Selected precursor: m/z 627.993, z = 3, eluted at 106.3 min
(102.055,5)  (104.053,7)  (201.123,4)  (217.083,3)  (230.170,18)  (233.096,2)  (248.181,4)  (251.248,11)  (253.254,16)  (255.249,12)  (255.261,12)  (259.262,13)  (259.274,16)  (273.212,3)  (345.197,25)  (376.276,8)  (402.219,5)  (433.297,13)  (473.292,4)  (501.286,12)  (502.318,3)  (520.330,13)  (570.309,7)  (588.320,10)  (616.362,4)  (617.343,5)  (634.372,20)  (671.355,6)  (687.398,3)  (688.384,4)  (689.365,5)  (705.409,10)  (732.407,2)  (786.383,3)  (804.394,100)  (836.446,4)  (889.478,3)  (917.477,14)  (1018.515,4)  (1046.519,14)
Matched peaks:
- y1, 376.276
- y2, 433.297
- y3, 520.330
- y4, 634.372
- y5, 705.409
- y6, 836.446
- b1, 345.197
- b2, 402.219
- b3, 501.286
- b4, 588.320
- b5, 689.365
- b6, 804.394
- b7, 917.477
- b8, 1046.519
- y3-H2O, 502.318
- y4-H2O, 616.362
- y4-NH3, 617.343
- y5-H2O, 687.398
- y5-NH3, 688.384
- b4-H2O, 570.309
- b5-H2O, 671.355
- b6-H2O, 786.383
- a3, 473.292
- a7, 889.478
- internal-TD, 217.083
- immonium E, 102.055
- immonium M, 104.053
- tag ion, 230.170
Ranked matches:
1) (+229.16)-N(+0.98)GVSTDIEMANSGK(+229.16) (prob. 0.99)
Modified residues: a TMT 6/10/11-plex tag on the N-terminus, deamidation on N1 and a TMT 6/10/11-plex tag on K14 | Calculated monoisotopic mass: 1880.9555 Da | Intensity explained: 77% | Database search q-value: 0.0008 | Source protein: Hemicentin (MGAL_10B047027, A0A8B6FU41) | Location: 172-185 | Measured neutral mass: 1880.957 Da | Order not fixed by the main ion series: none

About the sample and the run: The material is from Mytilus galloprovincialis. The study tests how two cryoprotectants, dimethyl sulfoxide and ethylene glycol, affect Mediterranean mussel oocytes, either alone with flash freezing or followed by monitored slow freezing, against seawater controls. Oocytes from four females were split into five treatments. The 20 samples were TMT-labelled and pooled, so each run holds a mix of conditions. Protease for the digest: trypsin. MS/MS acquired on LTQ Orbitrap Elite.